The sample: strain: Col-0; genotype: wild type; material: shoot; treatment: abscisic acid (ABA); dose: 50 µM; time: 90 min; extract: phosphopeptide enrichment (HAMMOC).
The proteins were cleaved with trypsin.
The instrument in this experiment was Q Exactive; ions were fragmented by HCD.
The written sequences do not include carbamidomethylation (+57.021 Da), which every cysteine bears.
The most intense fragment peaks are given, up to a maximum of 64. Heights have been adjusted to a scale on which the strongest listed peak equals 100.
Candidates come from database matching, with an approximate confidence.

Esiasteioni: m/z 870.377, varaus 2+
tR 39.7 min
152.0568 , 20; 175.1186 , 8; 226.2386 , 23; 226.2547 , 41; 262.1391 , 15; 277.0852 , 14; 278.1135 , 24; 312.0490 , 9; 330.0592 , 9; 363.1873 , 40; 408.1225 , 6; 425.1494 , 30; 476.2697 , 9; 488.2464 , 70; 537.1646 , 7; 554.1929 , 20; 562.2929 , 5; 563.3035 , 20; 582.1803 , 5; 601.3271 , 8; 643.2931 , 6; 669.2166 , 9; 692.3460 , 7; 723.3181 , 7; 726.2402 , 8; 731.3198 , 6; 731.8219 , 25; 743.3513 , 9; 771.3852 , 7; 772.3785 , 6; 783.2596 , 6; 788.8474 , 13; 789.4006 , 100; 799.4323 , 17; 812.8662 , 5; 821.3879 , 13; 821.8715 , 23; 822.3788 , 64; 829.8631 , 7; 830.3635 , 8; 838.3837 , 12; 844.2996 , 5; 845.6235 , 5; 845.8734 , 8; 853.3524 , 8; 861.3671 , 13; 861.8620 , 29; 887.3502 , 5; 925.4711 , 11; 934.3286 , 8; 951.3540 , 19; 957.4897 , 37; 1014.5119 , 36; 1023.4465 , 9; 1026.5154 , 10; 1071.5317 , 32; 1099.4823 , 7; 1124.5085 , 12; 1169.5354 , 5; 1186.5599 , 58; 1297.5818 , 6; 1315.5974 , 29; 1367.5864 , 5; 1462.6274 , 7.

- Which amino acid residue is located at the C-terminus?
  Lysine, written K.

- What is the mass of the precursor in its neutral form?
  Neutral mass: 1738.739 Da; formula: (m/z − 1.00728) × 2.

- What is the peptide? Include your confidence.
  YNM(+15.99)EN(+0.98)GGPAPESITDK (0.99)

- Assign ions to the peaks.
  y2 (262.14), y3 (363.19), y4 (476.27), y5 (563.30), y6 (692.35), y7 (789.40), y9 (957.49), y10 (1014.51), y11 (1071.53), y12 (1186.56), y13 (1315.60), y14 (1462.63), y14²⁺ (731.82), y15²⁺ (788.85), b2 (278.11), b3 (425.15), b4 (554.19), b5 (669.22), b6 (726.24), b7 (783.26), b9 (951.35), y7-H2O (771.39), y7-NH3 (772.38), y12-NH3 (1169.54), y13-H2O (1297.58), b3-NH3 (408.12), b4-NH3 (537.16), b9-CH4SO (887.35), b9-NH3 (934.33), prec-H2O²⁺ (861.37), prec-NH3²⁺ (861.86), internal-M(+15.99)E (277.09), internal-PESITD (643.29)

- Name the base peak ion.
  At m/z 789.4006: y7, corresponding to the last 7 residues (PESITDK), charge 1+.

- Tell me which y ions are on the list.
  y2, y3, y4, y5, y6, y7, y9, y10, y11, y12, y13, y14 and y15.

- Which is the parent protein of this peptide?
  Probable phosphoglucomutase, cytoplasmic 1 (At1g23190, O49299), residues 137 to 152; number of other genes with the same peptide: 7.

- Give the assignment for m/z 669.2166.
  The ion b5 gives the peak at m/z 669.2166; it corresponds to the first 5 residues (YNMEN), charge 1+.